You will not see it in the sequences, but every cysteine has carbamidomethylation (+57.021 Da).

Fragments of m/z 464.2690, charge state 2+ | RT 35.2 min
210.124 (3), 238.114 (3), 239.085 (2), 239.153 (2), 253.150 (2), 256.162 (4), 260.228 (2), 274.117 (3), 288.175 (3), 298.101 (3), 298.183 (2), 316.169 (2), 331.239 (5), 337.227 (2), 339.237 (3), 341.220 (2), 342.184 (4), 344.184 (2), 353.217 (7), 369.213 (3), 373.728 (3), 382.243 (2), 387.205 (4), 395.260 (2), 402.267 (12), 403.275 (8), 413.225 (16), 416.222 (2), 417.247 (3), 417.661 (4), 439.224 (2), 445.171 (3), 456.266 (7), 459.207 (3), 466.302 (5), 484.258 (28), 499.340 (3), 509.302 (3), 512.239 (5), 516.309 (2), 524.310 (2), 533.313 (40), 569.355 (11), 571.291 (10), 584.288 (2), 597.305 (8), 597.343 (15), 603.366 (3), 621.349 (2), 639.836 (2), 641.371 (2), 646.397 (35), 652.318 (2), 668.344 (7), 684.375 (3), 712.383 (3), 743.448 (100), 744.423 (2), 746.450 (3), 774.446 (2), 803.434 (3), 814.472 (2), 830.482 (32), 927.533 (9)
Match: PSPLMAALK
Confidence in the match: 99%
Bonds covered: 7 of 8 | Source protein: ABC-type polysaccharide/polyol phosphate export system, permease component (CCNA_00671, A0A0H3C603) | Protein positions: 2-10 | Organism: Caulobacter vibrioides | Order not shown by the fragments: L8-K9
Fragment assignments:
210.124 3 unknown
238.114 3 unknown
239.085 2 unknown
239.153 2 unknown
253.150 2 unknown
256.162 4 unknown
260.228 2 unknown
274.117 3 unknown
288.175 3 unknown
298.101 3 unknown
298.183 2 unknown
316.169 2 internal LMA
331.239 5 y3
337.227 2 unknown
339.237 3 unknown
341.220 2 unknown
342.184 4 internal PLM
344.184 2 unknown
353.217 7 unknown
369.213 3 unknown
373.728 3 unknown
382.243 2 unknown
387.205 4 internal LMAA
395.260 2 unknown
402.267 12 y4
403.275 8 unknown
413.225 16 internal PLMA
416.222 2 unknown
417.247 3 unknown
417.661 4 unknown
439.224 2 unknown
445.171 3 unknown
456.266 7 unknown
459.207 3 unknown
466.302 5 unknown
484.258 28 internal PLMAA
499.340 3 unknown
509.302 3 unknown
512.239 5 unknown
516.309 2 unknown
524.310 2 unknown
533.313 40 y5
569.355 11 unknown
571.291 10 unknown
584.288 2 unknown
597.305 8 b6
597.343 15 internal PLMAAL
603.366 3 unknown
621.349 2 unknown
639.836 2 unknown
641.371 2 unknown
646.397 35 y6
652.318 2 unknown
668.344 7 b7
684.375 3 unknown
712.383 3 unknown
743.448 100 y7
744.423 2 unknown
746.450 3 unknown
774.446 2 unknown
803.434 3 unknown
814.472 2 unknown
830.482 32 y8
927.533 9 prec

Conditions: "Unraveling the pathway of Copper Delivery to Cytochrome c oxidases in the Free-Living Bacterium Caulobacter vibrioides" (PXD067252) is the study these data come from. Material from Caulobacter vibrioides NA1000 was analysed. Sample conditions: strain: NA1000; material: whole cells. The protease here was trypsin. The instrument was timsTOF Pro.